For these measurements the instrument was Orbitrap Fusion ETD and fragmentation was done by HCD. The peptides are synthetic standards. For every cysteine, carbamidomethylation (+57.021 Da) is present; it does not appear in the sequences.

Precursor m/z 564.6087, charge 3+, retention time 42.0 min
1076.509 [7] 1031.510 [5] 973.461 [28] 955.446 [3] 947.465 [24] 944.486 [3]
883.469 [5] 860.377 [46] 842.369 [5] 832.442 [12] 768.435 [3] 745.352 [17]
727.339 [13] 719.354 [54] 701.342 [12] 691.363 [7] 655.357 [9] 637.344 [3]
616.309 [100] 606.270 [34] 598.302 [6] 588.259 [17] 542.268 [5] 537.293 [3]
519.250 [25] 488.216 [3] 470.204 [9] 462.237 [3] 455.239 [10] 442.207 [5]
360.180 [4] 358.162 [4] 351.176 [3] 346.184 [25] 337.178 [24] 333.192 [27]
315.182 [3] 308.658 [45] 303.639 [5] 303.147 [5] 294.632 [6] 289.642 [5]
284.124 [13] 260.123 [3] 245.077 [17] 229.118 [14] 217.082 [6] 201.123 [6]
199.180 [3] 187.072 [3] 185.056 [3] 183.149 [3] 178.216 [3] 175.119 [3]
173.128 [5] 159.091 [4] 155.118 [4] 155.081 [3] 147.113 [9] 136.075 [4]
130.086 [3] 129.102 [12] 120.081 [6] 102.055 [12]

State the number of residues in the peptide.
Peptide length = 14 residues.

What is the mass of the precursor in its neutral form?
The neutral mass is 1690.804 Da, from (m/z − 1.00728) × 3.

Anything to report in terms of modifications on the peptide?
Yes, record oxidation on M4.

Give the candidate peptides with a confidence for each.
KGWM(+15.99)SILDEPGEWK
Estimated confidence: 0.98

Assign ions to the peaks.
102.055 imm E, 129.102 y1-H2O, 130.086 y1-NH3, 147.113 y1, 155.081 internal-PG, 159.091 imm W, 173.128 internal-SI-CO, 187.072 internal-GE, 201.123 internal-SI, 217.082 internal-DE-CO, 229.118 internal-LD, 245.077 internal-DE, 260.123 b4 2+, 284.124 internal-EPG, 294.632 b5-H2O 2+, 303.639 b5 2+, 308.658 y5 2+, 315.182 y2-H2O, 333.192 y2, 351.176 b6-H2O 2+, 358.162 internal-LDE, 360.180 b6 2+, 455.239 b4-CH4SO, 462.237 y3, 470.204 internal-PGEW, 542.268 b5-CH4SO, 588.259 b5-H2O, 598.302 y5-H2O, 606.270 b5, 616.309 y5, 655.357 b6-CH4SO, 691.363 a6, 701.342 b6-H2O, 719.354 b6, 727.339 y6-H2O, 745.352 y6, 768.435 b7-CH4SO, 832.442 b7, 842.369 y7-H2O, 860.377 y7, 883.469 b8-CH4SO, 947.465 b8, 955.446 y8-H2O, 973.461 y8, 1076.509 b9

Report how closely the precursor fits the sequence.
Theory gives m/z 564.6081; the error is then +1.0 ppm.

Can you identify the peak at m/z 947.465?
You are looking at b8 at m/z 947.465, which corresponds to the first 8 residues (KGWMSILD), charge 1+.

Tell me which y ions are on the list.
y1, y2, y3, y5, y6, y7 and y8.